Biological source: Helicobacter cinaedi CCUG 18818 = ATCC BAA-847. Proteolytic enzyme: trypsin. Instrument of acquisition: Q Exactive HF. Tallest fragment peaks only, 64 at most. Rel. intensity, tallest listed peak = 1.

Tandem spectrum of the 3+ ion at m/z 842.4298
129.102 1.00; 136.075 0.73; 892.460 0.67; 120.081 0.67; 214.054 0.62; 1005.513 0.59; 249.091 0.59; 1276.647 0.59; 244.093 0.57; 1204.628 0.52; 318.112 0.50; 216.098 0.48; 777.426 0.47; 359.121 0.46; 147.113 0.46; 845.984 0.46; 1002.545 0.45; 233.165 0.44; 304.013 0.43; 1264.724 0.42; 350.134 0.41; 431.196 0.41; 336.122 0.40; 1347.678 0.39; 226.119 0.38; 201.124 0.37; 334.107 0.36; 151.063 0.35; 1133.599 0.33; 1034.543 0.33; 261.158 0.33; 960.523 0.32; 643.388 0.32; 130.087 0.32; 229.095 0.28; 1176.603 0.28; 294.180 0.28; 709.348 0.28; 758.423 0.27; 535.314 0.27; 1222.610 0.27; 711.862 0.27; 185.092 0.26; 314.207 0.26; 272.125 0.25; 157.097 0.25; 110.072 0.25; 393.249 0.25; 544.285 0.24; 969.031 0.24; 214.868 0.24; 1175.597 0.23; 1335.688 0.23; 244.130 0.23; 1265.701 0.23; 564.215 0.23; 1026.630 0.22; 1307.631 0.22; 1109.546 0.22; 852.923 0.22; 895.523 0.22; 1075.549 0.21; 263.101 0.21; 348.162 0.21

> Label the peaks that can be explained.
147.11	y1
294.18	y2
393.25	y3
643.39	y5
758.42	y6
960.52	y8
1175.60	y10
1276.65	y11
1347.68	y12
249.09	b2
336.12	b3
709.35	b6
129.10	y1-H2O
130.09	y1-NH3
185.09	b2-CH4SO
272.13	b3-CH4SO
318.11	b3-H2O
431.20	b4-H2O
544.29	b5-H2O
314.21	internal SLL
110.07	Imm-H
120.08	Imm-F
1176.60	y10 iso1

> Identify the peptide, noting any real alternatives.
TM(ox)SLLFINNQATTNTTDHIVFK, high, 99%

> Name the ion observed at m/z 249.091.
Peak m/z 249.091 -> b2: the first 2 residues (TM), charge 1+.

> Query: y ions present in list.
y1, y2, y3, y5, y6, y8, y10, y11 and y12.

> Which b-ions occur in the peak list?
b2, b3 and b6.

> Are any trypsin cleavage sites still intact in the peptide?
No site was missed.